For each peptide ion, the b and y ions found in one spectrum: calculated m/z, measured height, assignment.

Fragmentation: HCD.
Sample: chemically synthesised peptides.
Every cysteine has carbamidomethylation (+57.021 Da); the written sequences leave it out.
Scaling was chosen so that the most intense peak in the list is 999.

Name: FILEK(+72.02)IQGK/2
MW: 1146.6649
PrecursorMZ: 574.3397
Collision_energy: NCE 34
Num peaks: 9
147.113 722 y1
204.134 189 y2
261.160 618 b2
332.193 363 y3
374.244 324 b3
445.277 213 y4
645.393 255 y5
774.436 364 y6
887.520 999 y7

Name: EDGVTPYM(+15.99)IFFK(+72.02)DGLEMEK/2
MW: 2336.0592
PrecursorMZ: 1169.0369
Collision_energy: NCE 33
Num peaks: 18
147.113 285 y1
245.077 104 b2
276.155 261 y2
302.098 412 b3
401.167 103 b4
407.196 388 y3
502.214 103 b5
536.238 332 y4
706.344 999 y6
821.371 681 y7
918.433 95 y14^2
968.957 146 y15^2
1021.487 692 y8
1168.555 805 y9
1315.624 994 y10
1428.708 482 y11
1575.743 168 y12
1835.859 171 y14

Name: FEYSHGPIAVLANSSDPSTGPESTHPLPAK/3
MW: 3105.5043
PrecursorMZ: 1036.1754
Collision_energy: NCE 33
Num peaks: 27
147.113 274 y1
277.118 168 b2
315.203 999 y3
428.287 123 y4
501.738 119 b9^2
525.340 414 y5
567.301 108 y11^2
617.825 91 y12^2
662.398 172 y6
664.273 130 b5
709.867 205 y14^2
721.294 330 b6
850.478 187 y8
931.431 307 b8
1002.468 572 b9
1064.503 142 b21^2
1076.573 376 y10
1101.536 702 b10
1133.595 519 y11
1214.620 293 b11
1234.643 209 y12
1285.658 132 b12
1321.675 139 y13
1399.700 82 b13
1418.727 644 y14
1533.754 113 y15
1688.792 134 b16

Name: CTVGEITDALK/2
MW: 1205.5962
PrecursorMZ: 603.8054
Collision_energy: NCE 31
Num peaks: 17
147.113 337 y1
260.197 174 y2
262.086 520 b2
330.700 22 y6^2
331.234 166 y3
361.154 88 b3
418.175 25 b4
446.261 168 y4
547.218 20 b5
547.309 199 y5
660.302 24 b6
660.393 182 y6
789.435 141 y7
846.457 999 y8
876.377 21 b8
945.525 596 y9
1046.573 84 y10

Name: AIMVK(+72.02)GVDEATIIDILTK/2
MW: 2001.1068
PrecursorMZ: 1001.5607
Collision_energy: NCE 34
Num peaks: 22
147.113 100 y1
185.128 717 b2
248.160 197 y2
316.169 999 b3
361.245 293 y3
415.237 277 b4
474.329 293 y4
589.356 305 y5
615.353 82 b5
672.375 114 b6
702.440 321 y6
771.443 57 b7
794.446 46 y14^2
815.524 134 y7
916.571 239 y8
987.608 222 y9
1116.651 164 y10
1231.678 465 y11
1330.746 183 y12
1387.768 934 y13
1587.884 380 y14
1686.952 90 y15